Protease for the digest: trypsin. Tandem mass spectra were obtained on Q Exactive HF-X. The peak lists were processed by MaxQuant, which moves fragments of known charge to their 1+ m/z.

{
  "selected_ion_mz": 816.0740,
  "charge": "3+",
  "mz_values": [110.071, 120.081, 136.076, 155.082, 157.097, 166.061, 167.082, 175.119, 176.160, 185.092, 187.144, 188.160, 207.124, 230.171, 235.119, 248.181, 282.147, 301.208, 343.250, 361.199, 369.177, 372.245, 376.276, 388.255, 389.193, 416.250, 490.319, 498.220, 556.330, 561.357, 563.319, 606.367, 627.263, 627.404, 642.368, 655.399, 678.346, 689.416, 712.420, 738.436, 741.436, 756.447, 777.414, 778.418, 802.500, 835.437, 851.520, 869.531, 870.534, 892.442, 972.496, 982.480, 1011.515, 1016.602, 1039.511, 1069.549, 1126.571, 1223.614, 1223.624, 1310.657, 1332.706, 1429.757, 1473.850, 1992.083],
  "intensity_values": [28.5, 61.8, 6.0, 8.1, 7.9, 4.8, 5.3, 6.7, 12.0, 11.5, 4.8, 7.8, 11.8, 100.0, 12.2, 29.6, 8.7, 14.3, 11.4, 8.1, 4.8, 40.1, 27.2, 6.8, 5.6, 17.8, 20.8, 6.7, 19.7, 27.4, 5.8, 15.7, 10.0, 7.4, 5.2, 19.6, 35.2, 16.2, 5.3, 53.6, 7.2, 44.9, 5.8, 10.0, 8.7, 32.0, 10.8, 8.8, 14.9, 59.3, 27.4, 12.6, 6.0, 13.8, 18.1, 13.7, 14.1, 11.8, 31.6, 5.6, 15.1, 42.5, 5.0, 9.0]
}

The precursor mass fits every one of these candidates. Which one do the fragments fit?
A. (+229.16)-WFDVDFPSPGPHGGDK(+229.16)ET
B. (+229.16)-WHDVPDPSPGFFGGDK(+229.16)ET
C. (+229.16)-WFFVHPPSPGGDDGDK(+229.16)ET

(+229.16)-WFDVDFPSPGPHGGDK(+229.16)ET, labeled A. Counting the matched b and y ions gives 15 for A, 5 for B and 5 for C.

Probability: 99%
Fragment matches: Imm-H = 110.071, Imm-F = 120.081, tag ion = 230.171, int. PSP = 282.147, y4^2 = 361.199, a1 = 388.255, int. PGPH = 389.193, b1 = 416.250, b2 = 563.319, y3 = 606.367, b3 = 678.346, b4 = 777.414, y5 = 778.418, y6 = 835.437, b5 = 892.442, y7 = 972.496, a6 = 1011.515, b6 = 1039.511, y8 = 1069.549, y9 = 1126.571, p^2 = 1223.614, y10 = 1223.624, y11 = 1310.657